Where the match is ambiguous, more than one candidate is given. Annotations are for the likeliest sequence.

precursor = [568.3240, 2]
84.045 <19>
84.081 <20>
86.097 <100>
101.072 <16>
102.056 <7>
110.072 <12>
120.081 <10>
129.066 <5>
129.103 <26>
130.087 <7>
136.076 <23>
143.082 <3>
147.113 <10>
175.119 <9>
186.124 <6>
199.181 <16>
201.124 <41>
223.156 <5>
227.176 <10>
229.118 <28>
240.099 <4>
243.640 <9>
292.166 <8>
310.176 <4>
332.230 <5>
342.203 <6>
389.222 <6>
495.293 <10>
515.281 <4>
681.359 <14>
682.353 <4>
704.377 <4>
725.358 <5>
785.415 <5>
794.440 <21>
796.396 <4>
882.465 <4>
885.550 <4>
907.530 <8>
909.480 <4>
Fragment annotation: y1 +K = 147.113 | y3 +GK = 332.230 | y4 +Y = 495.293 | y6 +AD = 681.359 | y7 +L = 794.440 | y8 +I = 907.530 | b2 +DL = 229.118 | b3 +I = 342.203 | y1-H2O = 129.103 | y1-NH3 = 130.087 | a2 = 201.124 | int. GK = 186.124 | int. LI-CO = 199.181 | int. LI = 227.176 | imm K-NH3 = 84.081 | imm L/I = 86.097 | imm Y = 136.076
First choice: DLILADYGKK
How sure: 99%
Monoisotopic mass: 1134.6285 Da; Mass error: +4.4 ppm; Protein: Pre-mRNA-processing-splicing factor 8 (Prpf8, Q99PV0); Protein positions: 1985-1994; Precursor neutral mass: 1134.633 Da

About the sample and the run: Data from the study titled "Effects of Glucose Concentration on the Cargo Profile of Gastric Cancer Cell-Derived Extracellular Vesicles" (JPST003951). The sample was prepared from Mus musculus. The enzyme used for digestion was trypsin. Spectrometer: Q Exactive.